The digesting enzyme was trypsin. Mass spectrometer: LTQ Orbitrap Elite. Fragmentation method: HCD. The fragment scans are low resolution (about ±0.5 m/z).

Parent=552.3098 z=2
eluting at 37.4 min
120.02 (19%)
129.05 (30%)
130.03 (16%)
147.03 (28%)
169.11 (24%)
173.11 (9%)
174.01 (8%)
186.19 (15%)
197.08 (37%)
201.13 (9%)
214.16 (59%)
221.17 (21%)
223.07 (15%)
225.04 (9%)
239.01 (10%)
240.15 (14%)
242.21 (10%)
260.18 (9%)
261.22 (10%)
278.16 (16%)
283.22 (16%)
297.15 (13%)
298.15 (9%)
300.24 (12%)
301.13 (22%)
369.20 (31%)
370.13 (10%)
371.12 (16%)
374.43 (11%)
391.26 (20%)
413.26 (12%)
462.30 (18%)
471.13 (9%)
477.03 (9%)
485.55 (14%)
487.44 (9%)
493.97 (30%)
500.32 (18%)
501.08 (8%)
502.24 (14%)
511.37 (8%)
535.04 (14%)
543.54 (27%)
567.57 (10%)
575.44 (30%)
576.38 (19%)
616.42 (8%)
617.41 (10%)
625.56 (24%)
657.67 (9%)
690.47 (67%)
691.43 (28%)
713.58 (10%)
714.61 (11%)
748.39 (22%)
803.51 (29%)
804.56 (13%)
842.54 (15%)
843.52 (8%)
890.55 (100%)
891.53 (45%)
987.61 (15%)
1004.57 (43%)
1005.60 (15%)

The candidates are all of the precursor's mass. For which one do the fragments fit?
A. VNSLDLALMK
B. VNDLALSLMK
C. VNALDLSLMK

Answer: A
b and y ions matched to peaks: 12 for A, 7 for B and 7 for C.

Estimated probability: 99%
Fragment annotation: y8 at 890.55 | y6 at 690.47 | b2 at 214.16 | y8 iso1 at 891.53 | y9 at 1004.57 | b2-NH3 at 197.08 | y5 at 575.44 | y1-H2O at 129.05 | y7 at 803.51 | y1 at 147.03 | y6 iso1 at 691.43 | precursor-H2O²⁺ at 543.54 | b3 at 301.13 | y3 at 391.26 | y4 at 462.30 | b3-H2O at 283.22 | y2 at 278.16 | a2 at 186.19 | y9 iso1 at 1005.60 | y7 iso1 at 804.56 | y2-H2O at 260.18 | b5-H2O at 511.37